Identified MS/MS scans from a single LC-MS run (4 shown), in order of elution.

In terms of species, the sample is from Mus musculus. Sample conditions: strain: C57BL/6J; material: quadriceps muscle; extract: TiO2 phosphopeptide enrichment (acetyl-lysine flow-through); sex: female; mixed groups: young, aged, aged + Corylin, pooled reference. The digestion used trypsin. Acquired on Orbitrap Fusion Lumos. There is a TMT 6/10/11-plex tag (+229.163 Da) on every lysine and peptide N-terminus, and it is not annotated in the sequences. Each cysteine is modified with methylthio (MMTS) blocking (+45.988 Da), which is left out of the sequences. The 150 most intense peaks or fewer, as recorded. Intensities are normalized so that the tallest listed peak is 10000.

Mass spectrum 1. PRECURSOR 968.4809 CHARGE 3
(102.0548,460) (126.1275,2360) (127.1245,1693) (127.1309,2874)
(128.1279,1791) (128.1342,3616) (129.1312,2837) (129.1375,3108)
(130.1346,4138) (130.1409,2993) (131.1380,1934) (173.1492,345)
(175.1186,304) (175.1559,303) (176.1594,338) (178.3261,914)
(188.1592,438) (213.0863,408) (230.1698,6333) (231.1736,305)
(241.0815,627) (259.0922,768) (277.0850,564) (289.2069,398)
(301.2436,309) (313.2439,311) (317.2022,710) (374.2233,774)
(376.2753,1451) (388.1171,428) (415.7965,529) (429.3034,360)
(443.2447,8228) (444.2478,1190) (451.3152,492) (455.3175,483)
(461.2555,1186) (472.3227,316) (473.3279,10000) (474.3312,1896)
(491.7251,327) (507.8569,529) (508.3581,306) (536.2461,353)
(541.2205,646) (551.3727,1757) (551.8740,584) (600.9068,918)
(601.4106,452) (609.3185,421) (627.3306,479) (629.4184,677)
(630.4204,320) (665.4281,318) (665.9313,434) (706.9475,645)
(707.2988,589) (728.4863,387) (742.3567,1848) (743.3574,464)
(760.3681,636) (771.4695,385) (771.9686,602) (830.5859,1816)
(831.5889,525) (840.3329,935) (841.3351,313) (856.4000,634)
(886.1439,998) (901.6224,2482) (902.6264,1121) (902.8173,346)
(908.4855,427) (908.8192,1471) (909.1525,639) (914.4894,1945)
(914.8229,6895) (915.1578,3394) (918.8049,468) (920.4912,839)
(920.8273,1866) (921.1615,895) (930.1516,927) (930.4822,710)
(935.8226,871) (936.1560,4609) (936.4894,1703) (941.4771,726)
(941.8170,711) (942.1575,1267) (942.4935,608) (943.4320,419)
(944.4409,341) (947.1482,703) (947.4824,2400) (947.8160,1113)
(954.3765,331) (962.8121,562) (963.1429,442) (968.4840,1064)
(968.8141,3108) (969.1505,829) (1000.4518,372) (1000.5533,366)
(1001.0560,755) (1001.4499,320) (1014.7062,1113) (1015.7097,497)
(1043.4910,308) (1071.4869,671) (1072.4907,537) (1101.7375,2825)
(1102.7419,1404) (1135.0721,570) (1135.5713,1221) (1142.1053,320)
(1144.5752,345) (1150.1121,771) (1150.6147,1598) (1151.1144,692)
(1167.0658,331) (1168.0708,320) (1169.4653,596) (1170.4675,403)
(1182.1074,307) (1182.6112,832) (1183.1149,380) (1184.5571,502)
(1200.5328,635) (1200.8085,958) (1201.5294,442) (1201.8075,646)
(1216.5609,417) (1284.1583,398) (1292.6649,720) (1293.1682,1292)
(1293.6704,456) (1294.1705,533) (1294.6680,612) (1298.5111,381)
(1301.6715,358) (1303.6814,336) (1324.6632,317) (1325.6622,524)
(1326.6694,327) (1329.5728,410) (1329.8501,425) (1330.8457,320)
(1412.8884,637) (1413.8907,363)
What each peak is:
ion	m/z
y1 +K	376.2753
y2 +P	473.3279
y3 +K	830.5859
y3++	415.7965
y4 +A	901.6224
y4++	451.3152
y5 +L	1014.7062
y5++	507.8569
y6 +S	1101.7375
y6++	551.3727
y7 +V	1200.8085
y7++	600.9068
y8 +E	1329.8501
y8++	665.4281
y18++	1182.1074
b1 +S	317.2022
b2 +G	374.2233
b3 +S[Phospho]	541.2205
b6 +PSD	840.3329
b7 +N	954.3765
b10 +SGA	1169.4653
b11 +E	1298.5111
y2-H2O	455.3175
y9-CH4SO	1412.8884
y18-CH4SO++	1150.1121
b3-H3PO4	443.2447
b5-H3PO4	627.3306
b5-H2O	707.2988
b6-H3PO4	742.3567
b7-H3PO4	856.4000
b8-H3PO4	943.4320
b9-H3PO4	1000.4518
b10-H3PO4	1071.4869
b11-H3PO4	1200.5328
b12-H3PO4	1329.5728
b19-H3PO4++	1167.0658
a1	289.2069
prec-H3PO4+++	935.8226
prec-CH4SO+++	947.1482
prec-NH3+++	962.8121
prec+++	968.4840
internal-EE-H2O	241.0815
internal-EE	259.0922
internal-EM[Oxidation]	277.0850
internal-AK	429.3034
internal-SLAK	629.4184
immonium E	102.0548
whole tag	230.1698
reporter ion	126.1275
reporter ion	127.1245
reporter ion	127.1309
reporter ion	128.1279
reporter ion	128.1342
reporter ion	129.1312
reporter ion	129.1375
reporter ion	130.1346
reporter ion	130.1409
reporter ion	131.1380
whole tag M+1	231.1736
b3-H3PO4 M+1	444.2478
y2 M+1	474.3312
y5++ M+1	508.3581
y6++ M+1	551.8740
y7++ M+1	601.4106
internal-SLAK M+1	630.4204
y8++ M+1	665.9313
b6-H3PO4 M+1	743.3574
y3 M+1	831.5889
b6 M+1	841.3351
y4 M+1	902.6264
b8-H3PO4 M+1	944.4409
prec-NH3+++ M+1	963.1429
prec+++ M+1	968.8141
prec+++ M+2	969.1505
b9-H3PO4 M+1	1001.4499
y5 M+1	1015.7097
b10-H3PO4 M+1	1072.4907
y6 M+1	1102.7419
y18-CH4SO++ M+1	1150.6147
y18-CH4SO++ M+2	1151.1144
b10 M+1	1170.4675
y18++ M+1	1182.6112
y18++ M+2	1183.1149
b11-H3PO4 M+1	1201.5294
y7 M+1	1201.8075
y8 M+1	1330.8457
y9-CH4SO M+1	1413.8907
ID: SGS[Phospho]PSDNSGAEEM[Oxidation]EVSLAKPK
Probability correct: 0.98
Could also be: -
Calculated mass: 2902.4240 Da
Share of listed intensity explained: 66%

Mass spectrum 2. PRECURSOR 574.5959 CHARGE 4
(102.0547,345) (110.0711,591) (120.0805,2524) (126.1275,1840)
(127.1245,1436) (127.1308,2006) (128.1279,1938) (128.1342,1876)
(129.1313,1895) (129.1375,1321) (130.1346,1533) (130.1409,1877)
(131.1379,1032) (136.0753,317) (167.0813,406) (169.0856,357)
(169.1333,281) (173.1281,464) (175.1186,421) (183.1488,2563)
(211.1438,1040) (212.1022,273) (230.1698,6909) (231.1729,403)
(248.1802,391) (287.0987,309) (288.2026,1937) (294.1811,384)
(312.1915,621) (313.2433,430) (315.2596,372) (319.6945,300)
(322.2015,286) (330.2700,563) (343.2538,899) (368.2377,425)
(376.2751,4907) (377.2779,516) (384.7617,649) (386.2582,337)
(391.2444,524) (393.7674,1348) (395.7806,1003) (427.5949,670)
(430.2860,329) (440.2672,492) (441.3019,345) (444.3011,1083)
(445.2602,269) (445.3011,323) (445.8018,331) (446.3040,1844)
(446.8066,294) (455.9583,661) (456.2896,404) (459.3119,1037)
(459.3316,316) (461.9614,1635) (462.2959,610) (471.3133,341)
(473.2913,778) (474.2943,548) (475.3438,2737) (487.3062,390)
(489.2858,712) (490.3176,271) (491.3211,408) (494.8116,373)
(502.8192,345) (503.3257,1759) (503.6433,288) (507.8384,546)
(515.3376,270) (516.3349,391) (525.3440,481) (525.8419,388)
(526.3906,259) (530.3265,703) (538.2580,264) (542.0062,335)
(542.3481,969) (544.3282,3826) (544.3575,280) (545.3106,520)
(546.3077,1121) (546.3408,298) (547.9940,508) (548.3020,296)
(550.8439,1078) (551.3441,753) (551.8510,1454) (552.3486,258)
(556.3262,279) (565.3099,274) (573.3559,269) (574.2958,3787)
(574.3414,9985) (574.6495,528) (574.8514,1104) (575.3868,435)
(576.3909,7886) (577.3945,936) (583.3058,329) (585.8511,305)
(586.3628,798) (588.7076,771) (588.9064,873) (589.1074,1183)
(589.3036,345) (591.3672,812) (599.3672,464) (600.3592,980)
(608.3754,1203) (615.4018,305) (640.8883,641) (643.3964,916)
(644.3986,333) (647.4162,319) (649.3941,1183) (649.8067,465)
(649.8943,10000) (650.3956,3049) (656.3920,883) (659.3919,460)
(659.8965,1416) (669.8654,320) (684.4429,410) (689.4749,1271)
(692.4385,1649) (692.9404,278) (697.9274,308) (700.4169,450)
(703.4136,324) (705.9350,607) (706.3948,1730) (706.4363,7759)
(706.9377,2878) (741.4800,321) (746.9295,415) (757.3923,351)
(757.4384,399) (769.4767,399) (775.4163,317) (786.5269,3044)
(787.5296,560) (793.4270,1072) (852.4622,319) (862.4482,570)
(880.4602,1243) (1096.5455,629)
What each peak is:
ion	m/z
y1 +K	376.2751
y2 +V	475.3438
y3 +T	576.3909
y4 +I	689.4749
y5 +P	786.5269
y5++	393.7674
b1 +L	343.2538
b2 +S	430.2860
b3 +N	544.3282
b4 +V	643.3964
b5 +G	700.4169
b6 +G	757.4384
b8++ +TK	608.3754
y5-H2O++	384.7617
y6-H2O++	441.3019
b8-H2O++	599.3672
b9-H3PO4++	649.8943
b10-H3PO4++	706.4363
a1	315.2596
a3	516.3349
a4	615.4018
internal-IP-CO	183.1488
internal-IP	211.1438
internal-PIT-H2O	294.1811
internal-PIT	312.1915
internal-TK	459.3119
internal-GGTK	573.3559
whole tag	230.1698
reporter ion	126.1275
reporter ion	127.1245
reporter ion	127.1308
reporter ion	128.1279
reporter ion	128.1342
reporter ion	129.1313
reporter ion	129.1375
reporter ion	130.1346
reporter ion	130.1409
reporter ion	131.1379
whole tag M+1	231.1729
y1 M+1	377.2779
y3 M+1	577.3945
b4 M+1	644.3986
b9-H3PO4++ M+1	650.3956
b10-H3PO4++ M+1	706.9377
y5 M+1	787.5296
ID: LSNVGGTKT[Phospho]IPITVK
Probability correct: 0.85
Could also be: LSNVGGT[Phospho]KTIPITVK, probability 0.15
Calculated mass: 2294.3583 Da
Share of listed intensity explained: 53%

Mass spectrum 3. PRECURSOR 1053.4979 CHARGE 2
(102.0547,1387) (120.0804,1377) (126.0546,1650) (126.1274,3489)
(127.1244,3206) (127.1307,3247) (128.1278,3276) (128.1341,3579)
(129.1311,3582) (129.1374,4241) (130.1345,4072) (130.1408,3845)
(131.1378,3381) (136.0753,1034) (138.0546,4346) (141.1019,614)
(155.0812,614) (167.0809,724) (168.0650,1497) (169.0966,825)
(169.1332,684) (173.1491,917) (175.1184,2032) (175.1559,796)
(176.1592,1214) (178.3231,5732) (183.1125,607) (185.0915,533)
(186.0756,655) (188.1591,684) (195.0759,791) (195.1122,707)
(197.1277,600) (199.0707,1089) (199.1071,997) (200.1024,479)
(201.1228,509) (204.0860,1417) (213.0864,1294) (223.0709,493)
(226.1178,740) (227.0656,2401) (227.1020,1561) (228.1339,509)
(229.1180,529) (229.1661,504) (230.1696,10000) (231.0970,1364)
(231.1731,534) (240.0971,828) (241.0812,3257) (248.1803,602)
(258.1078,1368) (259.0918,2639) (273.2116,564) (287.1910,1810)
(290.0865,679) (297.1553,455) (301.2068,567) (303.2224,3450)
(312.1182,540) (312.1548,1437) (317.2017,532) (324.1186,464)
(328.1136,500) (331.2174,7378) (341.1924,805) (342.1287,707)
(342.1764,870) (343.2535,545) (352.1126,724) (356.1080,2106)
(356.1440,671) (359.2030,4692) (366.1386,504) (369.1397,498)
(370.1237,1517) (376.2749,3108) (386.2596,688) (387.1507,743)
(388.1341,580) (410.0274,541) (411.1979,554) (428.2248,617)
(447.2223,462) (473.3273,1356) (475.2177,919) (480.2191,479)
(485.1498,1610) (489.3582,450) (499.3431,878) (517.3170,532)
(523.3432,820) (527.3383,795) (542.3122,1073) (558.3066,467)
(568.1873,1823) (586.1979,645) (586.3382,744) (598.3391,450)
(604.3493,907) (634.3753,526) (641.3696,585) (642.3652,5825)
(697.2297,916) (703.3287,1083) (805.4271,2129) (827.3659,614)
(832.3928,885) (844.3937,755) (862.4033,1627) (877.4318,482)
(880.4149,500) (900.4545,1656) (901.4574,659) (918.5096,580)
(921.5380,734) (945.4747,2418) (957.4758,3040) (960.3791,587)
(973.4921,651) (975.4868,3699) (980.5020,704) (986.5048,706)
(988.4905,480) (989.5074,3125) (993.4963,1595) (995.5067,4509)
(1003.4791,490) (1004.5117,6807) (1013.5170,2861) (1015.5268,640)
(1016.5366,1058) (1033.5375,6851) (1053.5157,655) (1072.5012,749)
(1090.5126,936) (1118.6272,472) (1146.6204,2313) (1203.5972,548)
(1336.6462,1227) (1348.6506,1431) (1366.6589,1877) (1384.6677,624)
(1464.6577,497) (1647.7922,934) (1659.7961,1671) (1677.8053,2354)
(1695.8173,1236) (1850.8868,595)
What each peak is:
ion	m/z
y1 +R	175.1184
y3 +PS	359.2030
y8	960.3791
b1 +T	331.2174
b3 +PV	527.3383
b4 +D	642.3652
b5 +Y	805.4271
b6 +I	918.5096
b7 +D	1033.5375
b8 +L	1146.6204
y3-H2O	341.1924
y3-NH3	342.1764
y4-H3PO4	428.2248
y8-H3PO4	862.4033
y9-H3PO4	975.4868
y10-H3PO4	1090.5126
y11-H3PO4	1203.5972
y12-H3PO4	1366.6589
y15-H3PO4	1677.8053
b7-H2O	1015.5268
a1	303.2224
a3	499.3431
a8	1118.6272
prec-H3PO4++	1004.5117
internal-PVD	312.1548
internal-PVDY	475.2177
internal-PVDYID	703.3287
immonium Y	136.0753
whole tag	230.1696
reporter ion	126.1274
reporter ion	127.1244
reporter ion	127.1307
reporter ion	128.1278
reporter ion	128.1341
reporter ion	129.1311
reporter ion	129.1374
reporter ion	130.1345
reporter ion	130.1408
reporter ion	131.1378
whole tag M+1	231.1731
ID: TPVDYIDLPYSSS[Phospho]PSR
Probability correct: 0.95
Could also be: -
Calculated mass: 2104.9921 Da
Share of listed intensity explained: 48%

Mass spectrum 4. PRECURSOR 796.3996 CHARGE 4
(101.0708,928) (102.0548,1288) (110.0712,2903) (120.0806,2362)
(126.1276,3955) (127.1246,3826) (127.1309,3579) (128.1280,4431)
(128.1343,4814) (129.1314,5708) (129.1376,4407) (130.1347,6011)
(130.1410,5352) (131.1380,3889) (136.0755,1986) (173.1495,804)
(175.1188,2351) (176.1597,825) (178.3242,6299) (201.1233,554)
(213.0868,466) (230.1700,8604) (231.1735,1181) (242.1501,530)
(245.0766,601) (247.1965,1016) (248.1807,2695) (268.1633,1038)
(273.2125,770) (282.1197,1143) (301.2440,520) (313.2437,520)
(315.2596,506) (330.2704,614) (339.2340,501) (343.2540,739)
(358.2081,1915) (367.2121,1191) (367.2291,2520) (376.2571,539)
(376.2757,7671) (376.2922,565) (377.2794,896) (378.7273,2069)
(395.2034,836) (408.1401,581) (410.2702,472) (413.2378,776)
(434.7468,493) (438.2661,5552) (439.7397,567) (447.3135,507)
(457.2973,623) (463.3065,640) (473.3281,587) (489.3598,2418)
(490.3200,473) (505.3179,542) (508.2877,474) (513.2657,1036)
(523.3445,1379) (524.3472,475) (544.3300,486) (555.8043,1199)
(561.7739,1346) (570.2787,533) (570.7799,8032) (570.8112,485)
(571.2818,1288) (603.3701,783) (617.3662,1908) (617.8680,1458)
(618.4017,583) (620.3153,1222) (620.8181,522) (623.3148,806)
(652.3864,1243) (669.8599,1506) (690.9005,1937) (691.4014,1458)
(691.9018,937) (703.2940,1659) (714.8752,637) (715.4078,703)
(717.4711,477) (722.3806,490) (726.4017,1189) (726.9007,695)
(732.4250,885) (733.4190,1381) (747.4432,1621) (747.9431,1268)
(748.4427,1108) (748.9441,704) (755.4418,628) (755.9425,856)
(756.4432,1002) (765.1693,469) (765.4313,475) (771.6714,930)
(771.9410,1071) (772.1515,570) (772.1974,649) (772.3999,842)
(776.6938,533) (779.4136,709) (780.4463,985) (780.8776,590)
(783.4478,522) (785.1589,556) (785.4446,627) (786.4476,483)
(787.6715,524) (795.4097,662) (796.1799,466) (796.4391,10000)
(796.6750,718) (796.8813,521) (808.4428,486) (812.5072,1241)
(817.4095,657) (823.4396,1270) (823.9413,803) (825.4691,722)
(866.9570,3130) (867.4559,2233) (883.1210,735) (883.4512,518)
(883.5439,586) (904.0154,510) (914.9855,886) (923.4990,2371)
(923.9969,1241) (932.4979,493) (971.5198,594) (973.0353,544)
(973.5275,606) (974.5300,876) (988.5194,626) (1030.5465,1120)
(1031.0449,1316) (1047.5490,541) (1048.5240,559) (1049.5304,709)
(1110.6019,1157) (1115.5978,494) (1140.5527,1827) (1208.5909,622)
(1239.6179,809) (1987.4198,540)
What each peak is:
ion	m/z
y1 +R	175.1188
y6	756.4432
y6++	378.7273
b1 +H	367.2291
b2 +A	438.2661
b3++ +P	268.1633
b5 +PT	733.4190
b5++	367.2121
b7++ +YE	513.2657
b8 +D	1140.5527
b8++	570.7799
b9 +V	1239.6179
b9++	620.3153
b13++	817.4095
y7-H3PO4	825.4691
y7-H3PO4++	413.2378
y10-H3PO4	1110.6019
y10-H3PO4++	555.8043
y12-H3PO4++	669.8599
y13-H3PO4++	726.4017
y15-H3PO4++	823.4396
y16-H3PO4++	866.9570
y17-H3PO4++	923.4990
y18-H3PO4++	973.0353
y19-H3PO4++	1030.5465
b5-H2O	715.4078
b5-H2O++	358.2081
b6-H2O++	439.7397
b8-H2O++	561.7739
a1	339.2340
a2	410.2702
internal-IS	201.1233
internal-ED	245.0766
internal-SGH	282.1197
internal-ISGH	395.2034
internal-YED	408.1401
internal-PPTYED	703.2940
immonium E	102.0548
immonium H	110.0712
immonium Y	136.0755
whole tag	230.1700
reporter ion	126.1276
reporter ion	127.1246
reporter ion	127.1309
reporter ion	128.1280
reporter ion	128.1343
reporter ion	129.1314
reporter ion	129.1376
reporter ion	130.1347
reporter ion	130.1410
reporter ion	131.1380
whole tag M+1	231.1735
b8++ M+1	571.2818
b9++ M+1	620.8181
y13-H3PO4++ M+1	726.9007
y15-H3PO4++ M+1	823.9413
y16-H3PO4++ M+1	867.4559
y17-H3PO4++ M+1	923.9969
y19-H3PO4++ M+1	1031.0449
ID: HAPPTYEDVISGHILDVADS[Phospho]PTNLRR
Probability correct: 0.99
Could also be: -
Calculated mass: 3181.5760 Da
Share of listed intensity explained: 57%